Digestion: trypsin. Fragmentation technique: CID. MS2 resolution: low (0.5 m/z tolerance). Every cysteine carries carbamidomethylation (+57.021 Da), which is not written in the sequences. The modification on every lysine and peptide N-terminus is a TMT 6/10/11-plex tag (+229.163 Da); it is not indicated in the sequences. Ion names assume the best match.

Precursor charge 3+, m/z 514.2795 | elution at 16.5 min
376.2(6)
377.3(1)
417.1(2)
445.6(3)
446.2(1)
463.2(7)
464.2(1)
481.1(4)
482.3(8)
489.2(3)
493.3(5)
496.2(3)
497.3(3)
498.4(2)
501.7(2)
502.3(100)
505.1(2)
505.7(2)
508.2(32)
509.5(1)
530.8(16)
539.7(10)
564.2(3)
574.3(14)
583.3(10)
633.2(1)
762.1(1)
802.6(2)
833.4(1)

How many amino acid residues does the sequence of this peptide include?
The peptide is 12 residues long.

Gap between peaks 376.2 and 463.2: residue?
The gap amounts to 87.0; the matching residue is serine (S) at residue mass 87.0.

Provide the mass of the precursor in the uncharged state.
1539.817 Da; that is (m/z − 1.00728) times 3.

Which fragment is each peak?
376.2 y1, 377.3 y1 isotope, 445.6 b8^2+, 463.2 y2, 464.2 y2 isotope, 508.2 parent-H2O^3+, 530.8 b10-H2O^2+, 539.7 b10^2+, 564.2 y3, 574.3 b11-H2O^2+, 583.3 b11^2+

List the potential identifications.
1. STADSAAGSTSK | confident

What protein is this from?
Girdin (Ccdc88a, Q5SNZ0, Mus musculus), residues 481 to 492.

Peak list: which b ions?
b8, b10 and b11.

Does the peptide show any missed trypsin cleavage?
The peptide contains none.